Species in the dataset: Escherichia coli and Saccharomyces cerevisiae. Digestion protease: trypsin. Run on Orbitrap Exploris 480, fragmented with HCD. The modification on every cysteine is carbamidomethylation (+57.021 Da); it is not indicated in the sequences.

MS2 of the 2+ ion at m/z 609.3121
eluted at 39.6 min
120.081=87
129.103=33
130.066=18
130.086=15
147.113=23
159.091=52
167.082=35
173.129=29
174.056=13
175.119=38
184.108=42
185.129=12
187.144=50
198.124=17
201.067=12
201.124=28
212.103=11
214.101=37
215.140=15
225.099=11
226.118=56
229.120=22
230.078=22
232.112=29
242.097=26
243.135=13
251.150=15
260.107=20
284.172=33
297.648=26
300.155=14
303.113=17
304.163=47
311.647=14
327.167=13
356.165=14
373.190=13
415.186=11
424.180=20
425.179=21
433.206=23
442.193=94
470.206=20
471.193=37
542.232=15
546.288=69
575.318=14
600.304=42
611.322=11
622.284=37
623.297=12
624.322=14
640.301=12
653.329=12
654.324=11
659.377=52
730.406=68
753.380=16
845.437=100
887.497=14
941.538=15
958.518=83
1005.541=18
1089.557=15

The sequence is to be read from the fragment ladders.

In neutral form, the 2+ precursor at m/z 609.3121 has a mass of 1216.610 Da.

Starting from water plus a proton (19.018), the y series reads from the C-terminus:
y1 175.119: +156.101 = R
y2 304.163: +129.044 = E
y3 433.206: +129.043 = E
y4 546.288: +113.082 = L/I
y5 659.377: +113.089 = L/I
y6 730.406: +71.029 = A
y7 845.437: +115.031 = D
y8 958.518: +113.081 = L/I
y9 1089.557: +131.039 = M
What is left from the last y ion to MH+: 128.06 = Q

The b series goes from the N-terminus, and its starting value is a proton (1.007):
b2 260.107: +259.100 = a gap (could be C(+57.02) + V, or M + Q, in either order)
b3 373.190: +113.083 = L/I

The matching peptide is QMLDAIIEER; 1216.612 Da is its calculated mass. The mass differences alone cannot distinguish L from I.

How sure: near certain, 99%
Annotated peaks: y7 (845.44), y8 (958.52), y4 (546.29), y6 (730.41), y5 (659.38), y2 (304.16), p-H2O^2+ (600.30), y1 (175.12), b4-NH3 (471.19), a2 (232.11), LD-CO internal (201.12), b2-H2O (242.10), y3 (433.21), LD internal (229.12), b4-H2O (470.21), b2 (260.11), b5-NH3 (542.23), y9 (1089.56), IE-CO internal (215.14), LDA internal (300.16), b3-NH3 (356.17), b3 (373.19), IE internal (243.14), AI internal (185.13), y3-H2O (415.19), b6-H2O (654.32)